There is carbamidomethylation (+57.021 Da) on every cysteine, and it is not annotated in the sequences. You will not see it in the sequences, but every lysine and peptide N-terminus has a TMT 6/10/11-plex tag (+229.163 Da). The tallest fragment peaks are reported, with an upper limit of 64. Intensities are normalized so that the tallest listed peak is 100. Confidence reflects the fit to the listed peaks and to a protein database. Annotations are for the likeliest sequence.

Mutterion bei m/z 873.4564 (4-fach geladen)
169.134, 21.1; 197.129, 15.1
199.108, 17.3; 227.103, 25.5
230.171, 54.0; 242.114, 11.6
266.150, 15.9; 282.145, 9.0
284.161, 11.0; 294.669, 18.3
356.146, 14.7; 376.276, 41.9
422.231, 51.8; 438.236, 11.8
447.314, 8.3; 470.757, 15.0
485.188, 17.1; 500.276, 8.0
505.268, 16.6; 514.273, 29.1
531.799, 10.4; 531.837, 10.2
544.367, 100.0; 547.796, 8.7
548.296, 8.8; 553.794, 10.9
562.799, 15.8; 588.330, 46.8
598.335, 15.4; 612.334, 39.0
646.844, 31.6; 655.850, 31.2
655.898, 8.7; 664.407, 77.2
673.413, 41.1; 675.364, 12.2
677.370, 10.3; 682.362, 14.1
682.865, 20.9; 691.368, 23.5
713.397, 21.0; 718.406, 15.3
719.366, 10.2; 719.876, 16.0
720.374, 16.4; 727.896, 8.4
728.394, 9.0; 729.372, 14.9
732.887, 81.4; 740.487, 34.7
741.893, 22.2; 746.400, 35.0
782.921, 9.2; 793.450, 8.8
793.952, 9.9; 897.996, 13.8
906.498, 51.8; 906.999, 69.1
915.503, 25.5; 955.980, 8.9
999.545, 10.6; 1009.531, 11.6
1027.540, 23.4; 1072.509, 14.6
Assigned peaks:
y1 +K	376.276
y2 +A	447.314
y3 +P	544.367
y5 +PV	740.487
y11²⁺	713.397
b3 +RSD	588.330
b3²⁺	294.669
b4 +S	675.364
b5 +A	746.400
b6²⁺ +P	422.231
b7²⁺ +P	470.757
b8 +S	1027.540
b8²⁺	514.273
b9²⁺ +P	562.799
b10²⁺ +V	612.334
b11²⁺ +S	655.850
b12²⁺ +A	691.368
b13²⁺ +T	741.893
y8-H3PO4²⁺	531.837
y11-H3PO4²⁺	664.407
y13-H3PO4²⁺	793.450
y15-H3PO4²⁺	906.498
b5-H2O	728.394
b5-NH3	729.372
b8-H2O	1009.531
b8-H2O²⁺	505.268
b9-H2O²⁺	553.794
b11-H2O²⁺	646.844
b12-H2O²⁺	682.362
b13-H2O²⁺	732.887
b14-NH3²⁺	782.921
a5	718.406
a8	999.545
int PV-CO	169.134
int PV	197.129
int PE-CO	199.108
int PE	227.103
int APP	266.150
int PPS	282.145
int SPV	284.161
int PEE	356.146
int PEEE	485.188
intact tag	230.171
b12-H2O²⁺ isotope	682.865
y13-H3PO4²⁺ isotope	793.952
y15-H3PO4²⁺ isotope	906.999
Putative peptide: RSDSAPPSPVSATVPEEEPPAPRS(ph)PVPAK
Reliability: 95%
Modified residues: phosphorylation on S24 | Precursor error: +1.6 ppm | Intensity explained: 83% | Observed mass: 3489.796 Da

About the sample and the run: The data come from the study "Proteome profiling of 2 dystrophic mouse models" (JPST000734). The specimen is from Mus musculus. Conditions of this sample: strain: C57BL/6 background; material: tibialis anterior muscle; health: mixed: healthy and Duchenne muscular dystrophy models; time: 16 weeks of age; multiplexed genotypes: wild type, mdx, mdx52 (3 mice each); fraction: IEF fraction 45. Proteolysis was carried out with trypsin. Spectra from Q Exactive, fragmentation method HCD.